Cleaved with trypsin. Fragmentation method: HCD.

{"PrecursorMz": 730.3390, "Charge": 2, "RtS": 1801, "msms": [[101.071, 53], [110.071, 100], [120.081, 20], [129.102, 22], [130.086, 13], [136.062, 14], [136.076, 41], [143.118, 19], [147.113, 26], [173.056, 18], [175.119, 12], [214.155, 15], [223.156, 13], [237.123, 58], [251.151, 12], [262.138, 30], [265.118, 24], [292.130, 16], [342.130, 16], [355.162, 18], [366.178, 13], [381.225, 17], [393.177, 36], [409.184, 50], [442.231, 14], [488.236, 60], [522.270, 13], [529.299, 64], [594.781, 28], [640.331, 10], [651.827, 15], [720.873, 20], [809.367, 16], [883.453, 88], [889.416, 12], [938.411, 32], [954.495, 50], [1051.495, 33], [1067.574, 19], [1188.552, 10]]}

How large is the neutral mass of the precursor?
1458.663 Da, i.e. (m/z − 1.00728) × 2.

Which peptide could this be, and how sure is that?
[Carbamyl]-EVHIEGYTPEDK
Confidence in the match: very likely

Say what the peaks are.
110.07: immonium H, 129.10: y1-H2O, 130.09: y1-NH3, 136.08: immonium Y, 147.11: y1, 173.06: b1, 223.16: internal HI-CO, 237.12: internal YT-CO, 251.15: internal HI, 262.14: y2, 265.12: internal YT, 342.13: internal PED, 409.18: b3, 488.24: y4, 522.27: b4, 594.78: y10++, 809.37: y7, 938.41: y8, 1051.50: y9, 1188.55: y10

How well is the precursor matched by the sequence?
Using the theoretical m/z of 730.3386, one obtains an error of +0.5 ppm.

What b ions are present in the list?
b1, b3 and b4.